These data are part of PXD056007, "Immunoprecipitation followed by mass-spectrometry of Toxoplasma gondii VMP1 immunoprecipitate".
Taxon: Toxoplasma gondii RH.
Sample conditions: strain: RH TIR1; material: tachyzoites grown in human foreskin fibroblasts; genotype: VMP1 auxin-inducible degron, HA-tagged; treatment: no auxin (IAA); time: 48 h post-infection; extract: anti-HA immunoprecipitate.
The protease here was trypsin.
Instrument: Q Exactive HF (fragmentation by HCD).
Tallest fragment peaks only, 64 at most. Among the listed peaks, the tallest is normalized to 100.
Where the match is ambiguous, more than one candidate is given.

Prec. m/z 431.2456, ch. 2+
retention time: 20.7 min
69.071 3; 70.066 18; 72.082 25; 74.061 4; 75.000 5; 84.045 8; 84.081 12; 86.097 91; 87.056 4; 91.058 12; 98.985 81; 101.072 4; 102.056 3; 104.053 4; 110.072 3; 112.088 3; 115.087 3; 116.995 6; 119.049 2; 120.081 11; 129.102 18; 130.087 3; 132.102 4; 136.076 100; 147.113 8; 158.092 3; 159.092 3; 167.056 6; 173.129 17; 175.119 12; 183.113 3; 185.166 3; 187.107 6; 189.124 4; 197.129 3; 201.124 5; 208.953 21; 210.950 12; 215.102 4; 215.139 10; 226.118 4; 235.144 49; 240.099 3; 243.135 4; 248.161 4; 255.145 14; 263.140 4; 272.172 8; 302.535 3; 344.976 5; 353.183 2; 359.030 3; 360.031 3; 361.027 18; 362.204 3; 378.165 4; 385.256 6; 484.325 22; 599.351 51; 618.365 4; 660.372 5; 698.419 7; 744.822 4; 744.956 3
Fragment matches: 175.119 y1 +R | 272.172 y2 +P | 385.256 y3 +L | 484.325 y4 +V | 599.351 y5 +D | 698.419 y6 +V | 263.140 b2 +YV | 378.165 b3 +D | 158.092 y1-NH3 | 255.145 y2-NH3 | 235.144 a2 | 187.107 int(VD-CO) | 215.102 int(VD) | 70.066 immonium P | 72.082 immonium V | 86.097 immonium L/I | 112.088 immonium R-NH3 | 136.076 immonium Y
Interpretation: YVDVLPR, 0.99
Mods: none; Molecular formula: C40H64N10O11; Calculated monoisotopic mass: 860.4756 Da; Explained intensity: 55%; Bond coverage: 6 of 6; Organism: Toxoplasma gondii; Observed mass: 860.477 Da